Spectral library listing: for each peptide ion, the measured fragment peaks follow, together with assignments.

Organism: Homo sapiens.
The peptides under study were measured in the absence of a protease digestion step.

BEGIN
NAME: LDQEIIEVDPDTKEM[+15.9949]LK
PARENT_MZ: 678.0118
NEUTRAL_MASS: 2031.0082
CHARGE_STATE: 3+
# mz	RA	Annotation
120.081	0.05
127.832	0.03
129.103	0.05	y1-H2O
136.076	0.07
142.469	0.04
147.620	0.03
151.907	0.04
161.546	0.03
183.114	0.05
199.180	0.08	int II-CO
201.124	0.09	a2
215.141	0.08	int EI-CO
227.096	0.04
227.175	0.04	int II
227.365	0.04
229.119	0.10	b2
243.134	0.15	int EI
244.094	0.04	int DQ
258.108	0.08	int QE
260.196	0.04	y2
287.289	0.04
287.772	0.04
354.167	0.05
356.218	0.04	int EII
357.177	0.07	b3
373.136	0.04	int DQE
375.213	0.03
375.890	0.03
375.932	0.03
457.235	0.05
457.751	0.06
467.254	0.06
469.195	0.05	b4-NH3
486.221	0.17	b4
490.251	0.03
510.900	0.04
511.734	0.04
541.239	0.05
547.272	0.05
571.808	0.04
596.303	0.09	y10^2
599.307	0.11	b5
651.815	0.10	y11-H2O^2
766.422	0.05
902.456	0.11	y15^2
913.508	0.10
940.136	0.05
959.966	0.06	y16^2
977.503	1.00	y8
1028.526	0.05	y9-CH4SO
1092.529	0.10	y9
1150.051	0.06
1151.147	0.09
1320.638	0.22	y11
1433.716	0.52	y12
1467.082	0.07
1546.818	0.23	y13
2043.706	0.13
2045.761	0.09
END
Probability: 99%

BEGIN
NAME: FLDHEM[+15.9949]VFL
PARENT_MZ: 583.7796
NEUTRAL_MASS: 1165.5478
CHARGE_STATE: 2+
# mz	RA	Annotation
120.075	1.00
132.102	0.20	y1
136.075	0.11
159.092	0.03
173.128	0.04
180.101	0.06
199.180	0.04
211.431	0.03
219.113	0.03
228.134	0.04
229.118	0.06
233.165	0.53	a2
241.193	0.03
246.143	0.03
259.074	0.09
261.128	0.04
261.159	0.12	b2
267.053	0.03
277.084	0.03
279.171	0.25	y2
324.152	0.04
329.155	0.03
349.170	0.09
363.165	0.05
375.145	0.03
375.468	0.04
375.656	0.05
375.855	0.04
383.203	0.15
386.158	0.04	b6-H2O^2
395.165	0.17	b6^2
398.701	0.07
421.700	0.03
422.180	0.06
470.268	0.08
470.704	0.06
483.241	0.04
504.240	0.07
513.242	0.04	b4
529.172	0.05	int DHEM[+15.9949]
642.285	0.17	b5
660.273	0.05
662.402	0.09
686.320	0.05
712.648	0.05
725.014	0.05
725.318	0.09
736.414	0.06
741.346	0.07
758.376	0.14
777.425	0.12
789.326	0.68	b6
824.390	0.16	b7-CH4SO
841.414	0.09
860.389	0.55
870.382	0.05	b7-H2O
888.389	0.95	b7
890.523	0.08
891.368	0.19
905.421	0.23
1018.500	0.07
1035.459	0.10	b8
1149.880	0.07
1150.896	0.07
END
Probability: 99%

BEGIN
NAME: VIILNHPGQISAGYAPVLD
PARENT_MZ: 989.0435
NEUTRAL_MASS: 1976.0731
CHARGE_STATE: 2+
# mz	RA	Annotation
122.185	0.02
136.076	0.07	Imm-Y
151.812	0.02
169.097	0.03	int AP
169.134	0.19	int PV-CO
185.165	0.02	a2
197.128	0.32	int PV
213.160	0.05	b2
226.878	0.03
227.125	0.03
227.281	0.02
230.674	0.03
247.129	0.09	y2
268.165	0.05	int APV
310.213	0.15	int PVL
326.246	0.04	b3
353.256	0.03
375.455	0.02
375.619	0.02
381.246	0.04
443.251	0.50	y4
457.537	0.03
478.236	0.03
511.038	0.04
514.289	0.06	y5
629.915	0.03
662.342	0.03
690.427	0.06	b6
718.405	0.06
735.918	0.03
736.362	0.03
736.841	0.03
972.561	0.04	b9
1085.643	0.08	b10
1150.749	0.05
1209.585	0.04
1244.722	0.05
1300.730	0.07	b13
1301.752	0.07
1435.800	0.07	a14
1463.805	0.32	b14
1506.844	0.11	a15
1534.841	1.00	b15
1730.997	0.04
END
Probability: 99%